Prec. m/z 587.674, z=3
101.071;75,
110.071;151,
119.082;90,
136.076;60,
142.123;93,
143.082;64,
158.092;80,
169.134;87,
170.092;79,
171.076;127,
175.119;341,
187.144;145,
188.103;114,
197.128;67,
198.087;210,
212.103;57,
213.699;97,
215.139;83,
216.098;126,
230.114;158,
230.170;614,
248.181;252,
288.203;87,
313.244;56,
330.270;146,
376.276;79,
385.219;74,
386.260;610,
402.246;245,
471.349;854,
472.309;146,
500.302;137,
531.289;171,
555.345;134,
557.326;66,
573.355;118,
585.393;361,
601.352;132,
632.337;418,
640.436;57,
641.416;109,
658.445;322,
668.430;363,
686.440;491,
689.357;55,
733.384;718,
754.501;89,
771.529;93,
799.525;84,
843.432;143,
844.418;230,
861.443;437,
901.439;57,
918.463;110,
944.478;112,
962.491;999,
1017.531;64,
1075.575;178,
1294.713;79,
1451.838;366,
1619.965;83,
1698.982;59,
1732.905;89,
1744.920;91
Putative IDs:
1. LK(+229.16)NTLTQTTENLR, 0.99
Mods: a TMT 6/10/11-plex tag on K2
Formula: C72[13C]4H134N21[15N]O25
Calculated monoisotopic mass: 1759.9995 Da
Cleavages seen: 11 of 12
Order not shown by the fragments: L1-K2
Peak annotations:
101.071	imm Q
158.092	y1-NH3
175.119	y1
187.144	internal-TL-CO
188.103	internal-NT-CO
197.128	internal-TL-H2O
198.087	internal-NT-H2O
212.103	internal-TQ-H2O
215.139	internal-TL
216.098	internal-NT
230.114	internal-TQ
230.170	tag ion
288.203	y2
385.219	y3-NH3
402.246	y3
471.349	b2
472.309	internal-K(+229.16)N
531.289	y4
555.345	internal-K(+229.16)NT-H2O
573.355	internal-K(+229.16)NT
585.393	b3
632.337	y5
658.445	a4
668.430	b4-H2O
686.440	b4
733.384	y6
771.529	a5
799.525	b5
843.432	y7-H2O
844.418	y7-NH3
861.443	y7
944.478	y8-H2O
962.491	y8
1075.575	y9

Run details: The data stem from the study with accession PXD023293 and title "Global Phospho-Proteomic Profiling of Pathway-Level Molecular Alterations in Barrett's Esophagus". The sample derives from Homo sapiens. The sample: material: esophageal biopsy; multiplexed: Barrett's esophagus, paired adjacent normal and non-Barrett's control biopsies. The protease here was trypsin. What were the spectra measured on? Q Exactive HF-X. The peak lists were processed by MaxQuant, which moves fragments of known charge to their 1+ m/z.